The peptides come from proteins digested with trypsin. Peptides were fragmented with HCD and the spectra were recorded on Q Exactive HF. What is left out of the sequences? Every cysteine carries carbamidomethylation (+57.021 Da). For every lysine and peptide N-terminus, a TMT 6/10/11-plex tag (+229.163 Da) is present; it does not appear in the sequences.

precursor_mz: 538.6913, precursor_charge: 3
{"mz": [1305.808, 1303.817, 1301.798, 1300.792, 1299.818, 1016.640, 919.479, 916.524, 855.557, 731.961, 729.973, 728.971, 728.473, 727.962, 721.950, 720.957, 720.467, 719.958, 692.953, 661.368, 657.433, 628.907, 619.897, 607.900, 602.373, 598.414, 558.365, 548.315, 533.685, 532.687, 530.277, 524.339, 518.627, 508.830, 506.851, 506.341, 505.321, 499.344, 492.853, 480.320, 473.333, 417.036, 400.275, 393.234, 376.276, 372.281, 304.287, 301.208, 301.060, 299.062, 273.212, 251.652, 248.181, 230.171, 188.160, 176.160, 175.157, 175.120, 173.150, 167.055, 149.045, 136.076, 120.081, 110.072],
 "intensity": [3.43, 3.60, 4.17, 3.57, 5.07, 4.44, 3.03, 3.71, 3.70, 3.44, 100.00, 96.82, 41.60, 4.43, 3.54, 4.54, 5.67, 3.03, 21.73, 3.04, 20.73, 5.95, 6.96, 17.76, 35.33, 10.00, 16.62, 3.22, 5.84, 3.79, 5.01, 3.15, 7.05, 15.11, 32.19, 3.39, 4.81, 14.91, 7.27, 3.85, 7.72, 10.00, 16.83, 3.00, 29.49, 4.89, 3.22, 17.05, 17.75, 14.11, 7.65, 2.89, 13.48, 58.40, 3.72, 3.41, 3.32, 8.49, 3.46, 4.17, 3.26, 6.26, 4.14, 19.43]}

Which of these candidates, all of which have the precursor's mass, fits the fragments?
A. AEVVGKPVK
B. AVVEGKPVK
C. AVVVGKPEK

Candidate C. b and y ions with a match: 4 for A, 8 for B and 14 for C.

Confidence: 99%
Peaks accounted for: 376.276 [y1], 505.321 [y2], 602.373 [y3], 480.320 [y4(2+)], 508.830 [y5(2+)], 558.365 [y6(2+)], 607.900 [y7(2+)], 657.433 [y8(2+)], 301.208 [b1], 400.275 [b2], 499.344 [b3], 598.414 [b4], 506.851 [b6(2+)], 619.897 [b8(2+)], 273.212 [a1], 372.281 [a2], 532.687 [prec-18(3+)], 230.171 [intact tag]